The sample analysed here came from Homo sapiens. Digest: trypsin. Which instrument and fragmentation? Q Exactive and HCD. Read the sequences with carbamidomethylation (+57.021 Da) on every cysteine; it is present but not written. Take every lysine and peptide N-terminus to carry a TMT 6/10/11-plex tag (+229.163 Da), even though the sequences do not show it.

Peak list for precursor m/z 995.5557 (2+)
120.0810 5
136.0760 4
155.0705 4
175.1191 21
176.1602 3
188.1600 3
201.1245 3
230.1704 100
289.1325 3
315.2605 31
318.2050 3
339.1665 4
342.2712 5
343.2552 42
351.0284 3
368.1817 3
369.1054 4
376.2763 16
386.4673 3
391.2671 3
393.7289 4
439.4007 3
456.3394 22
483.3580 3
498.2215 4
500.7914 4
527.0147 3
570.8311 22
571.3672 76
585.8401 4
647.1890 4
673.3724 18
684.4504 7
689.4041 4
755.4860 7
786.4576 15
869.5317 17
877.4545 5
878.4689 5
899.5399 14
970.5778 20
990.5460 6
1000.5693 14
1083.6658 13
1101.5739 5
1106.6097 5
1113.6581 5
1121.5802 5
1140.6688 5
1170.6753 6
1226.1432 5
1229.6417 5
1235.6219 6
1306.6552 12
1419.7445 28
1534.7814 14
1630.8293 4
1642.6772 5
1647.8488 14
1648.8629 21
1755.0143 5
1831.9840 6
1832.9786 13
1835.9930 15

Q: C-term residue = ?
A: R, arginine.

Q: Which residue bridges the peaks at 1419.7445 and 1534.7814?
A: The separation is 115.0369, consistent with aspartate (D) at residue mass 115.0269.

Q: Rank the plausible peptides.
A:
- ILDIANMLGLSNTVMR (0.99)

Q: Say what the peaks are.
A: 175.12 = y1; 201.12 = int(LS); 230.17 = cleaved tag; 289.13 = y2-NH3; 315.26 = a1; 343.26 = b1; 456.34 = b2; 571.37 = b3; 684.45 = b4; 755.49 = b5; 869.53 = b6; 877.45 = y8; 990.55 = y9; 1000.57 = b7; 1113.66 = b8; 1121.58 = y10; 1170.68 = b9; 1235.62 = y11; 1306.66 = y12; 1419.74 = y13; 1534.78 = y14; 1630.83 = y15-NH3; 1647.85 = y15; 1648.86 = y15 iso1